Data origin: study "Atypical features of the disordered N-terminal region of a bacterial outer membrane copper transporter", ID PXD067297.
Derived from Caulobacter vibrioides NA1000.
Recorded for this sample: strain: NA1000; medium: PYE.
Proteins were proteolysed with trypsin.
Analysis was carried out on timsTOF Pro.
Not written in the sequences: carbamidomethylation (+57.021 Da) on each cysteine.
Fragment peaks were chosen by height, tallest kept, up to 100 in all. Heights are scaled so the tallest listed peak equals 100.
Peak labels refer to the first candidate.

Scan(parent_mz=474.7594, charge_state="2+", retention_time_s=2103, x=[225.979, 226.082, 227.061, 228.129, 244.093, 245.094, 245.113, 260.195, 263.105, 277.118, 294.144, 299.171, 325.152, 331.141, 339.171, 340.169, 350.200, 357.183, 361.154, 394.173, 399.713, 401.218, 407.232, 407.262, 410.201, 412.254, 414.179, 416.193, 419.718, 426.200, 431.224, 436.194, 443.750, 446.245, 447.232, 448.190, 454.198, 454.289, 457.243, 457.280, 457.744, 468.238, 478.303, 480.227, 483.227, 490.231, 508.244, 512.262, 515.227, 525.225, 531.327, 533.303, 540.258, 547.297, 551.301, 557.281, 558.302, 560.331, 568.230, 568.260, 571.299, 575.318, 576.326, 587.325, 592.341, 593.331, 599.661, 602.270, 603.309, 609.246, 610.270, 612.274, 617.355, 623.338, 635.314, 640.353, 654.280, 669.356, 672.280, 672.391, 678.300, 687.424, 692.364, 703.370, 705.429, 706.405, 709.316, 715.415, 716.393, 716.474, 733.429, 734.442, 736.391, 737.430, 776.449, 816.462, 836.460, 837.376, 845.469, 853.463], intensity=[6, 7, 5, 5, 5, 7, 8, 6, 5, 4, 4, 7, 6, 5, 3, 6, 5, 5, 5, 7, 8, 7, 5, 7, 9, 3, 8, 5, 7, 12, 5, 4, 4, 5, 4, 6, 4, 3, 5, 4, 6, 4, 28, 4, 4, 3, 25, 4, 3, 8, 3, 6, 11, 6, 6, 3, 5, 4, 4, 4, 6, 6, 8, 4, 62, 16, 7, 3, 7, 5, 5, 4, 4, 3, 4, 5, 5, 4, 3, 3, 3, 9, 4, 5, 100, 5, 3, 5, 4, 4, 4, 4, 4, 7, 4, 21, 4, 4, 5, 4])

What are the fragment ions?
260.195: y2
407.262: y3
478.303: y4
592.341: y5
705.429: y6
244.093: b2
357.183: b3
575.318: y5-NH3
816.462: y7-NH3
226.082: b2-H2O
339.171: b3-H2O
454.198: b4-NH3
525.225: b5-NH3
299.171: internal-LNA

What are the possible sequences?
DQLNAFLK
Assignment confidence: secure, 99%

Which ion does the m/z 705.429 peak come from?
At m/z 705.429: y6, corresponding to the last 6 residues (LNAFLK), charge 1+.

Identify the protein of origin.
Magnesium and cobalt efflux protein corB (CCNA_03112, A0A0H3CDZ1), residues 293 to 300.

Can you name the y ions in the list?
y2, y3, y4, y5 and y6.

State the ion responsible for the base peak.
m/z 705.429 is identified as y6, representing the last 6 residues (LNAFLK), charge 1+.